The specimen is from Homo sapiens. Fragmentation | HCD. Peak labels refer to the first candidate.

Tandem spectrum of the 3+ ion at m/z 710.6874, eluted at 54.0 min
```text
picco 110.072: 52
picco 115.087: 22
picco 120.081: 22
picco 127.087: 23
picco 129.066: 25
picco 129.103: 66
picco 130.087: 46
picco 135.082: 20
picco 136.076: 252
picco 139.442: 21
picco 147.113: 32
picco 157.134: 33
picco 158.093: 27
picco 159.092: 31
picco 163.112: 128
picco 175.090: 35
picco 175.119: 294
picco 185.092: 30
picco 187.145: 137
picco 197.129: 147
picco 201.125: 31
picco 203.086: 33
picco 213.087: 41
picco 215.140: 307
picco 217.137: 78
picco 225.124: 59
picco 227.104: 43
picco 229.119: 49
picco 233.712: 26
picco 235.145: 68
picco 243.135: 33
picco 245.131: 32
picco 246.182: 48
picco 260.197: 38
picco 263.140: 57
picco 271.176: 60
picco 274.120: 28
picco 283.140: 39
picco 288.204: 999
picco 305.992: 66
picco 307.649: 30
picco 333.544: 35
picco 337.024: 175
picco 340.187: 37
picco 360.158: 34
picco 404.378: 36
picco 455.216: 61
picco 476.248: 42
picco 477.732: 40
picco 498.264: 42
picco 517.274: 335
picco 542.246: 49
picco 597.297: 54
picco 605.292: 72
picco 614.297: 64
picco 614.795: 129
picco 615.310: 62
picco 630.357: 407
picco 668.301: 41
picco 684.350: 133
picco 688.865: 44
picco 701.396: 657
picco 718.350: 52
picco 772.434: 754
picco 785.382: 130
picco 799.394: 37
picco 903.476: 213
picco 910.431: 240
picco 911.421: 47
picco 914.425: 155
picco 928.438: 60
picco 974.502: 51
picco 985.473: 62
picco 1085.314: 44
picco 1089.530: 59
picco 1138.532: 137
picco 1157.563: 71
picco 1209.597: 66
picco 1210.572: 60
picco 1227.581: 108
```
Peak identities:
ion	m/z
y1-NH3	158.093
internal AM-CO	175.090
y1	175.119
internal SP	185.092
internal TL-CO	187.145
internal TL-H2O	197.129
internal LD-CO	201.125
internal AM	203.086
internal TL	215.140
internal EL-H2O	225.124
internal PE	227.104
internal LD	229.119
internal EL	243.135
y2-NH3	271.176
internal AMA	274.120
y2	288.204
internal PEL	340.187
internal PELD	455.216
y4	517.274
b11-H2O^2	605.292
b11^2	614.297
y5	630.357
b6-H2O	684.350
y6	701.396
y7	772.434
y8	903.476
b8-H2O	910.431
b8-NH3	911.421
b8	928.438
y9	974.502
y10	1089.530
b11-H2O	1209.597
b11-NH3	1210.572
b11	1227.581
Proposed sequence: PTLM[+15.9949]RSPELDAMAALNDIR - high, 90%
Modifications: oxidation on M4
Theoretical neutral mass: 2129.0609 Da
Share of listed intensity explained: 67%
Cleavages seen: 10 of 18
Species: Homo sapiens
Precursor neutral mass: 2129.040 Da